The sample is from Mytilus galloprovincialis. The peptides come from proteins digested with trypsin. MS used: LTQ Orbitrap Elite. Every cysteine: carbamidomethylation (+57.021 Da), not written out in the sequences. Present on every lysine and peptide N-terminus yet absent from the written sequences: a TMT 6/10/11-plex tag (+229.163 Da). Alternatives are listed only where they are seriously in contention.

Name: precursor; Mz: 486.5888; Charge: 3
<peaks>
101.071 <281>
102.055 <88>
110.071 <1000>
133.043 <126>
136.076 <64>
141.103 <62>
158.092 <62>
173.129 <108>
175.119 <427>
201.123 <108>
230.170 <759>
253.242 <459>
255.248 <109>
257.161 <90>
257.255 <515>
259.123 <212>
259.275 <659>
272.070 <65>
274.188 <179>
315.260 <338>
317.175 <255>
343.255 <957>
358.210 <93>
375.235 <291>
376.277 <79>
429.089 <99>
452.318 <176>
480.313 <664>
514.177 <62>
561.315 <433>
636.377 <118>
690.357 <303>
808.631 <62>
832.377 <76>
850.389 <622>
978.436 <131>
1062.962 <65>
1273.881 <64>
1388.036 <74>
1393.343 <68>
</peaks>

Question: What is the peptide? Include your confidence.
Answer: LHQCEWTVR (confidence 99%)

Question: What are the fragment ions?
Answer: imm Q = 101.071; imm E = 102.055; imm H = 110.071; imm C(cam) = 133.043; y1-NH3 = 158.092; int(TV-CO) = 173.129; y1 = 175.119; int(TV) = 201.123; tag ion = 230.170; y2-NH3 = 257.161; y2 = 274.188; a1 = 315.260; b1 = 343.255; y3-NH3 = 358.210; y3 = 375.235; a2 = 452.318; b2 = 480.313; y4 = 561.315; y5 = 690.357; y6-H2O = 832.377; y6 = 850.389

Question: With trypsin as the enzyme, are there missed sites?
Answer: No site was missed.

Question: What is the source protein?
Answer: Retinal-binding protein (MGAL_10B058381, A0A8B6G2I6), residues 131 to 139; it is shared, with other genes numbering 1.